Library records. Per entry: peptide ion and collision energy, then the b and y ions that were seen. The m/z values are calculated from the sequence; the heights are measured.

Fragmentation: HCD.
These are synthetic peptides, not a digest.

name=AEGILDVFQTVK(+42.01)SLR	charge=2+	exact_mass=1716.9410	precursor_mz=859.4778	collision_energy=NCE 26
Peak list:
(175.119 0.23) [y1],(201.087 0.11) [b2],(258.108 0.32) [b3],(288.203 0.06) [y2],(371.193 0.32) [b4],(375.235 0.18) [y3],(545.341 0.25) [y4],(599.304 0.10) [b6],(644.409 0.10) [y5],(745.457 0.38) [y6]
(845.440 0.10) [b8],(873.515 0.52) [y7],(1020.584 1.00) [y8],(1119.652 0.45) [y9],(1234.679 0.98) [y10],(1347.763 0.70) [y11]

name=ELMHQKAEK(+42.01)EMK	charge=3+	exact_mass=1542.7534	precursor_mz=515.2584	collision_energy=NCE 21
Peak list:
(147.113 0.13) [y1],(243.134 0.23) [b2],(278.153 0.40) [y2],(389.194 0.09) [y6²⁺],(419.716 0.03) [b7²⁺],(484.237 0.05) [b8²⁺],(511.233 0.06) [b4],(517.271 0.21) [y8²⁺],(577.301 0.10) [y4],(585.800 0.44) [y9²⁺]
(633.811 0.43) [b10²⁺],(651.321 1.00) [y10²⁺],(699.331 0.17) [b11²⁺],(706.344 0.12) [y5],(707.863 0.05) [y11²⁺],(777.381 0.10) [y6]

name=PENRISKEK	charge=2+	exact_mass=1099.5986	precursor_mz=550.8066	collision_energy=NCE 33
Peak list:
(147.113 0.82) [y1],(227.103 0.27) [b2],(276.155 0.26) [y2],(404.250 0.15) [y3],(413.233 0.38) [b7²⁺],(437.759 0.36) [y7²⁺],(477.754 0.77) [b8²⁺],(497.247 0.27) [b4],(697.363 0.21) [b6],(825.458 1.00) [b7]
(874.510 0.39) [y7],(954.500 0.69) [b8],(1003.553 0.34) [y8]

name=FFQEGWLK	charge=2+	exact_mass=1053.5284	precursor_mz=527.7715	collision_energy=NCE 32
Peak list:
(147.113 0.61) [y1],(260.197 0.50) [y2],(295.144 0.32) [b2],(423.203 0.07) [b3],(446.276 0.07) [y3],(454.237 0.17) [y7²⁺],(503.298 0.57) [y4],(632.340 0.72) [y5],(760.399 1.00) [y6],(907.467 0.73) [y7]

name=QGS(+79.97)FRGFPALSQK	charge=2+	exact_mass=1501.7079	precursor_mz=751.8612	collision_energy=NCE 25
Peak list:
(147.113 0.37) [y1],(275.171 0.31) [y2],(353.086 0.10) [b3],(362.203 0.95) [y3],(475.287 0.30) [y4],(502.288 0.08) [y9²⁺],(514.721 0.10) [b9²⁺],(546.325 0.08) [y5],(575.822 1.00) [y10²⁺],(643.377 0.81) [y6]
(659.321 0.70) [y11²⁺],(678.808 0.15) [b12²⁺],(790.446 0.07) [y7],(847.467 0.29) [y8],(860.345 0.08) [b7],(1003.568 0.08) [y9],(1141.519 0.09) [b10],(1150.637 0.18) [y10]

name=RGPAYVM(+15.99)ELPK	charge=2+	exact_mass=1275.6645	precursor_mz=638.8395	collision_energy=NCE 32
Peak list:
(147.113 0.09) [y1],(244.166 1.00) [y2],(322.679 0.04) [b6²⁺],(357.250 0.08) [y3],(382.220 0.02) [b4],(396.197 0.14) [b7²⁺],(460.718 0.07) [b8²⁺],(486.292 0.02) [y4],(545.283 0.07) [b5],(633.328 0.01) [y5]
(644.352 0.18) [b6],(791.387 0.07) [b7],(920.429 0.42) [b8],(1033.514 0.48) [b9],(1120.571 0.01) [y10]

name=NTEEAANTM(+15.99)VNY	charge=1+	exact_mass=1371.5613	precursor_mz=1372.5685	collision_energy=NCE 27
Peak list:
(216.098 0.19) [b2],(296.124 0.14) [y2],(345.140 0.10) [b3],(395.193 0.13) [y3],(474.183 0.37) [b4],(542.228 0.24) [y4],(545.220 0.52) [b5],(616.257 0.87) [b6],(643.276 0.38) [y5],(730.300 0.55) [b7]
(757.319 0.31) [y6],(828.356 0.35) [y7],(831.348 1.00) [b8],(899.393 0.25) [y8],(978.383 0.57) [b9],(1028.435 0.24) [y9],(1077.452 0.47) [b10],(1191.495 0.22) [b11]

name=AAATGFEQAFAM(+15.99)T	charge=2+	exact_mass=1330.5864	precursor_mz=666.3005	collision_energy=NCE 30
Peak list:
(120.066 0.31) [y1],(143.081 0.70) [b2],(214.119 0.43) [b3],(267.101 1.00) [y2],(315.166 0.26) [b4],(338.138 0.46) [y3],(372.188 0.13) [b5],(485.206 0.20) [y4],(519.256 0.23) [b6],(556.244 0.12) [y5]
(648.299 0.16) [b7],(776.357 0.21) [b8],(847.394 0.48) [b9],(994.463 0.20) [b10],(1065.500 0.17) [b11]

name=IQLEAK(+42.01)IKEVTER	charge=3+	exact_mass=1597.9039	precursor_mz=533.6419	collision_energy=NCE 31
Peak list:
(175.119 0.06) [y1],(242.150 0.23) [b2],(355.234 0.02) [b3],(381.211 0.01) [y6²⁺],(405.209 0.05) [y3],(484.277 0.06) [b4],(504.278 0.02) [y4],(522.806 0.08) [y8²⁺],(558.325 0.25) [y9²⁺],(622.846 0.25) [y10²⁺]
(633.320 0.10) [y5],(679.388 1.00) [y11²⁺],(725.419 0.02) [b6],(743.417 0.25) [y12²⁺],(761.415 0.17) [y6],(874.499 0.11) [y7],(1044.605 0.02) [y8],(1115.642 0.06) [y9]

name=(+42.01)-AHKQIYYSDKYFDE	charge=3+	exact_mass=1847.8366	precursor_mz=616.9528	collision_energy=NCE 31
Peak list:
(148.060 1.00) [y1],(251.114 0.95) [b2],(254.137 0.04) [b4²⁺],(263.087 0.83) [y2],(310.679 0.24) [b5²⁺],(379.209 0.78) [b3],(392.211 0.42) [b6²⁺],(410.156 0.10) [y3],(473.743 0.11) [b7²⁺],(507.267 0.96) [b4]
(517.259 0.04) [b8²⁺],(533.722 0.02) [y8²⁺],(573.219 0.10) [y4],(574.772 0.07) [b9²⁺],(620.352 0.64) [b5],(638.820 0.10) [b10²⁺],(701.314 0.18) [y5],(720.351 0.14) [b11²⁺],(783.415 0.40) [b6],(793.886 0.06) [b12²⁺]
(799.872 0.03) [y12²⁺],(816.341 0.21) [y6],(851.399 0.11) [b13²⁺],(868.402 0.01) [y13²⁺],(903.373 0.65) [y7],(946.478 0.08) [b7],(1033.510 0.03) [b8],(1066.436 0.43) [y8],(1148.537 0.06) [b9],(1229.500 0.08) [y9]
(1342.584 0.01) [y10]

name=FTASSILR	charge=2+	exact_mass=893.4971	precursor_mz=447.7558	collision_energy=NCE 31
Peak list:
(175.119 0.07) [y1],(249.123 0.14) [b2],(288.203 0.02) [y2],(401.287 0.03) [y3],(488.319 0.11) [y4],(575.351 0.35) [y5],(646.388 1.00) [y6],(747.436 0.35) [y7]